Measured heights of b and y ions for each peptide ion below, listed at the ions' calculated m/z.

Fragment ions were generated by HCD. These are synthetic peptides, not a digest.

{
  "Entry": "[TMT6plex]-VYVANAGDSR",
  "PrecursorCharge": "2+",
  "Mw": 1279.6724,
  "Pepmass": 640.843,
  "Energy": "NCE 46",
  "mz_values": [175.119, 262.151, 329.239, 377.178, 434.199, 492.302, 505.237, 591.370, 619.279, 662.407, 690.317, 776.450, 789.385, 952.448],
  "intensity_values": [509, 999, 370, 20, 20, 360, 30, 200, 30, 120, 50, 90, 40, 50],
  "label": ["y1", "y2", "b1", "y3", "y4", "b2", "y5", "b3", "y6", "b4", "y7", "b5", "y8", "y9"]
}

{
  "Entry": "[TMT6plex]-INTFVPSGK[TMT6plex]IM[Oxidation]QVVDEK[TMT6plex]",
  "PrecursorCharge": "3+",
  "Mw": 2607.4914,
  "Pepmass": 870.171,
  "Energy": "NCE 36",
  "mz_values": [343.254, 376.276, 457.297, 505.318, 558.345, 620.345, 701.927, 705.413, 719.414, 758.469, 804.482, 810.973, 818.482, 831.986, 854.489, 896.016, 903.016, 945.550, 946.541, 952.550, 988.567, 995.084, 1045.588, 1052.597, 1076.608, 1117.119, 1133.630],
  "intensity_values": [636, 484, 288, 999, 379, 318, 318, 711, 333, 212, 802, 30, 151, 61, 15, 45, 166, 45, 106, 30, 30, 15, 45, 45, 15, 30, 15],
  "label": ["b1", "y1", "b2", "y2", "b3", "y3", "b9 2+", "b4", "y4", "b10 2+", "b5", "y10 2+", "y5", "b11 2+", "y11 2+", "b12 2+", "y12 2+", "b13 2+", "y6", "y13 2+", "b7", "b14 2+", "b8", "b15 2+", "y15 2+", "b16 2+", "y16 2+"]
}

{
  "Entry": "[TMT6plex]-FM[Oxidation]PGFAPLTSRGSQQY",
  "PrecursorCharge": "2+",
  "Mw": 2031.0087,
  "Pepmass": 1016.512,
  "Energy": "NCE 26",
  "mz_values": [182.081, 310.140, 377.239, 524.274, 582.252, 621.327, 678.348, 725.889, 738.353, 754.878, 797.916, 825.417, 828.396, 861.945, 896.454, 925.975, 1106.591, 1136.569, 1207.607, 1354.675, 1508.749, 1655.785],
  "intensity_values": [20, 60, 669, 999, 40, 20, 50, 180, 50, 60, 20, 210, 80, 80, 350, 360, 70, 300, 160, 30, 230, 30],
  "label": ["y1", "y2", "b1", "b2", "y5", "b3", "b4", "b11 2+", "y6", "y14 2+", "b13 2+", "b5", "y15 2+", "b14 2+", "b6", "b15 2+", "b8", "y10", "y11", "y12", "y14", "y15"]
}

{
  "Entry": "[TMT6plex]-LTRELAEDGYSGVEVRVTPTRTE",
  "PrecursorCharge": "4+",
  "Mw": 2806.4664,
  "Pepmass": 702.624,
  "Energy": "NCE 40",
  "mz_values": [148.060, 249.108, 300.705, 343.254, 365.226, 405.209, 421.768, 444.302, 457.287, 480.267, 521.808, 529.801, 579.322, 603.310, 607.833, 669.023, 672.367, 689.364, 704.357, 715.884, 732.880, 761.391, 797.415, 803.426, 810.925, 825.926, 875.446, 883.439, 983.479, 1040.021, 1042.609],
  "intensity_values": [80, 60, 50, 50, 90, 20, 40, 20, 50, 20, 160, 470, 999, 130, 120, 40, 40, 50, 110, 80, 50, 280, 70, 140, 110, 579, 130, 140, 20, 20, 30],
  "label": ["y1", "y2", "b3 2+", "b1", "b4 2+", "y3", "b5 2+", "b2", "b6 2+", "y8 2+", "b7 2+", "y9 2+", "b8 2+", "y5", "b9 2+", "b16 3+", "y12 2+", "b10 2+", "y6", "y13 2+", "b11 2+", "b12 2+", "y14 2+", "y7", "b13 2+", "y15 2+", "b14 2+", "y16 2+", "y18 2+", "y19 2+", "b7"]
}

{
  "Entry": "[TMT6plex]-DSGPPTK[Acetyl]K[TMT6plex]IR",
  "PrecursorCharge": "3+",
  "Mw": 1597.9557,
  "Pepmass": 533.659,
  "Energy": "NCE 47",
  "mz_values": [175.119, 288.203, 323.234, 345.197, 408.287, 432.229, 489.251, 507.337, 555.863, 584.374, 586.303, 627.890, 645.461, 656.387, 712.929, 784.404, 815.566, 916.614, 1013.667, 1110.720],
  "intensity_values": [490, 60, 10, 290, 20, 220, 999, 60, 80, 70, 70, 120, 30, 40, 30, 50, 20, 20, 80, 10],
  "label": ["y1", "y2", "y3 2+", "b1", "y4 2+", "b2", "b3", "y6 2+", "y7 2+", "y8 2+", "b4", "y9 2+", "y3", "b8 2+", "b9 2+", "b6", "y4", "y5", "y6", "y7"]
}

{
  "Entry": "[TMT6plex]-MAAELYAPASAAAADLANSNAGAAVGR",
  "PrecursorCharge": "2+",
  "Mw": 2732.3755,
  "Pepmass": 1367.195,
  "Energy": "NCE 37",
  "mz_values": [175.119, 232.140, 331.209, 361.211, 402.246, 432.248, 473.283, 503.285, 530.305, 601.342, 632.328, 715.385, 745.412, 802.417, 908.475, 916.460, 979.512, 987.497, 1100.581, 1147.602, 1215.608, 1286.645, 1357.682, 1428.719, 1499.756, 1586.788, 1657.825, 1754.878, 1825.915, 1988.978],
  "intensity_values": [50, 50, 30, 290, 40, 340, 20, 320, 50, 50, 999, 30, 689, 40, 480, 40, 320, 40, 270, 20, 30, 30, 30, 30, 20, 20, 10, 100, 30, 10],
  "label": ["y1", "y2", "y3", "b1", "y4", "b2", "y5", "b3", "y6", "y7", "b4", "y8", "b5", "y9", "b6", "y10", "b7", "y11", "y12", "b9", "y13", "y14", "y15", "y16", "y17", "y18", "y19", "y20", "y21", "y22"]
}

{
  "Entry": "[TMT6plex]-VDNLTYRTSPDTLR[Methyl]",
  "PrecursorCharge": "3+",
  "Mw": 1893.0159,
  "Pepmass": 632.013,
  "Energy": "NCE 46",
  "mz_values": [189.135, 302.219, 308.177, 329.239, 403.266, 444.266, 480.267, 518.293, 546.306, 558.308, 561.799, 596.830, 615.346, 640.346, 671.393, 688.872, 702.378, 725.886, 746.386, 772.440, 783.400, 803.426, 935.504],
  "intensity_values": [999, 70, 30, 170, 579, 609, 20, 70, 40, 709, 20, 10, 140, 40, 180, 10, 100, 40, 180, 120, 20, 130, 30],
  "label": ["y1", "y2", "y5 2+", "b1", "y3", "b2", "y8 2+", "y4", "b7 2+", "b3", "y9 2+", "b8 2+", "y5", "b9 2+", "b4", "b10 2+", "y6", "y12 2+", "b11 2+", "b5", "y13 2+", "y7", "b6"]
}

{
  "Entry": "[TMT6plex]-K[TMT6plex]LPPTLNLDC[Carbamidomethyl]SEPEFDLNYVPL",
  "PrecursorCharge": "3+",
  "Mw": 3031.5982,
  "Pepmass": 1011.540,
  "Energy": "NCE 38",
  "mz_values": [132.102, 229.155, 294.218, 328.223, 350.760, 399.286, 498.336, 554.878, 587.428, 611.900, 668.442, 700.512, 725.955, 797.565, 805.971, 849.487, 914.008, 962.534, 995.665, 1027.056, 1108.749, 1158.103, 1222.792, 1271.667, 1335.876, 1450.903, 1827.009],
  "intensity_values": [30, 999, 20, 30, 60, 20, 90, 110, 350, 340, 180, 470, 460, 20, 170, 130, 539, 20, 40, 80, 60, 90, 70, 20, 30, 50, 20],
  "label": ["y1", "y2", "b1 2+", "y3", "b2 2+", "b3 2+", "b5 2+", "b6 2+", "b1", "b7 2+", "b8 2+", "b2", "b9 2+", "b3", "b10 2+", "b11 2+", "b12 2+", "b13 2+", "b5", "b14 2+", "b6", "b16 2+", "b7", "b18 2+", "b8", "b9", "b12"]
}

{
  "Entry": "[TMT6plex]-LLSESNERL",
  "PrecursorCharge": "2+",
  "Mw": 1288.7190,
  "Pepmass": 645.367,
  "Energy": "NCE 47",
  "mz_values": [132.102, 288.203, 343.254, 417.246, 456.338, 543.370, 579.819, 618.321, 672.413, 747.363, 759.445, 834.395, 873.488, 947.479, 1002.531],
  "intensity_values": [50, 430, 999, 70, 529, 390, 30, 200, 370, 20, 160, 230, 100, 160, 90],
  "label": ["y1", "y2", "b1", "y3", "b2", "b3", "b8 2+", "y5", "b4", "y6", "b5", "y7", "b6", "y8", "b7"]
}

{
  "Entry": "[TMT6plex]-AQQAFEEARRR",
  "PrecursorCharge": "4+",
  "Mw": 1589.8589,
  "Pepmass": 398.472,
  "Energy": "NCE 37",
  "mz_values": [175.119, 279.683, 301.207, 344.204, 408.725, 429.266, 482.260, 517.778, 557.324, 628.362],
  "intensity_values": [852, 126, 999, 126, 284, 873, 368, 116, 284, 105],
  "label": ["y1", "y4 2+", "b1", "y5 2+", "y6 2+", "b2", "y7 2+", "y8 2+", "b3", "b4"]
}

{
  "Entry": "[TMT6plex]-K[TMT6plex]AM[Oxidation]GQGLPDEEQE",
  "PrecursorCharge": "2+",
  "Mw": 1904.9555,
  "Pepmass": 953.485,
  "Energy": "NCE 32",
  "mz_values": [148.060, 276.119, 405.162, 524.305, 534.204, 580.847, 587.428, 629.373, 649.231, 658.465, 686.887, 746.284, 751.408, 805.501, 815.929, 859.368, 862.522, 879.958, 916.389, 990.581, 1047.602, 1101.469, 1160.686, 1372.766, 1501.808, 1630.851],
  "intensity_values": [70, 210, 40, 350, 20, 999, 280, 40, 10, 140, 659, 969, 330, 70, 400, 50, 40, 210, 30, 120, 150, 20, 490, 20, 10, 20],
  "label": ["y1", "y2", "y3", "b6 2+", "y4", "b7 2+", "b1", "b8 2+", "y5", "b2", "b9 2+", "y6", "b10 2+", "b3", "b11 2+", "y7", "b4", "b12 2+", "y8", "b5", "b6", "y10", "b7", "b9", "b10", "b11"]
}